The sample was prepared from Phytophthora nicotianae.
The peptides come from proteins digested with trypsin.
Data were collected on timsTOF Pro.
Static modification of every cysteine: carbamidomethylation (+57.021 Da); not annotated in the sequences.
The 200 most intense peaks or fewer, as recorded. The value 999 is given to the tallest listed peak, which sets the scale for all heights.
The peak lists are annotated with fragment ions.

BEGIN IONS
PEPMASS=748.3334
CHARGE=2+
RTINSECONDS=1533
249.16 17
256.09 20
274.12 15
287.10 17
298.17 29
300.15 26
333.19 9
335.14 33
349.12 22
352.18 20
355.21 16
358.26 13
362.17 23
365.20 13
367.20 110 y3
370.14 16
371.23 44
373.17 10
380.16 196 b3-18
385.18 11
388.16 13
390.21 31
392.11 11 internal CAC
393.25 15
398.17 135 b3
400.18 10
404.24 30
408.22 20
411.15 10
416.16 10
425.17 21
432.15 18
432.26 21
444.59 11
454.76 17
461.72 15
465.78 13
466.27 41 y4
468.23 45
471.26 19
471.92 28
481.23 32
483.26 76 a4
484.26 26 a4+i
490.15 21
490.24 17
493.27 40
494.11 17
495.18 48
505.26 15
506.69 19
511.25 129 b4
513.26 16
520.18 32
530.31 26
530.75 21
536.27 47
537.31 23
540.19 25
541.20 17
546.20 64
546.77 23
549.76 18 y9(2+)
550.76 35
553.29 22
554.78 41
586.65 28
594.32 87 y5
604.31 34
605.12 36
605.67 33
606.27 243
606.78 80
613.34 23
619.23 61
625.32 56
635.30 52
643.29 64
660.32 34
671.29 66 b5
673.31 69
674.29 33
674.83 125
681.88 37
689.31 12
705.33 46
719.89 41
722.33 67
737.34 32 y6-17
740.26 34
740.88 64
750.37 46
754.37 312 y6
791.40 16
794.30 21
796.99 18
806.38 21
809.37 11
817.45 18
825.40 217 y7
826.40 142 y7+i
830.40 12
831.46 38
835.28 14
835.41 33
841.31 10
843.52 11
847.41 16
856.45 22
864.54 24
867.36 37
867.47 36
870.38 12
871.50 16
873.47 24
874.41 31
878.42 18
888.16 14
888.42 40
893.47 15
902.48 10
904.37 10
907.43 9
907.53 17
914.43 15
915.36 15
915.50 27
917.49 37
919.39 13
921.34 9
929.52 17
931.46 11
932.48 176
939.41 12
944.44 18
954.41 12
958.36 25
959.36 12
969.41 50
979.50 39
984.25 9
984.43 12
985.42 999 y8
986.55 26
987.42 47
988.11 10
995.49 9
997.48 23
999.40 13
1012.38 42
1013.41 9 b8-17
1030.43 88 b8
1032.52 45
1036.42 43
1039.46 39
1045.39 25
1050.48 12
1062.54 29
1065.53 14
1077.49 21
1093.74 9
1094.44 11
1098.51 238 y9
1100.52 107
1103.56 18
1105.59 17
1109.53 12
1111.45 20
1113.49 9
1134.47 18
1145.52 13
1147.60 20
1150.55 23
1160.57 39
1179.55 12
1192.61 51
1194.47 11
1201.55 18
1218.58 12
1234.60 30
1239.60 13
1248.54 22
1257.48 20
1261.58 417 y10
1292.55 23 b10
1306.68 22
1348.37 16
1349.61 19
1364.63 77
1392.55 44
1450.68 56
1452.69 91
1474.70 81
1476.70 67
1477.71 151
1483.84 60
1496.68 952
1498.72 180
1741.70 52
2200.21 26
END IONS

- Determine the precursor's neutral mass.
  Mass (neutral) 1494.652 Da, computed as (m/z − 1.00728) × 2.

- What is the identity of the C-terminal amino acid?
  K, lysine.

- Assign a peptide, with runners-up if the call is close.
  FSYICACQVYGK
How sure: 0.90

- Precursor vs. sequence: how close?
  By calculation the m/z is 748.3391, which means an error of -7.6 ppm.

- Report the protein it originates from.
  1,3-beta-glucan synthase (L915_15595, W2ICI0), residues 1067 to 1078 (other genes whose proteins hold it: 6).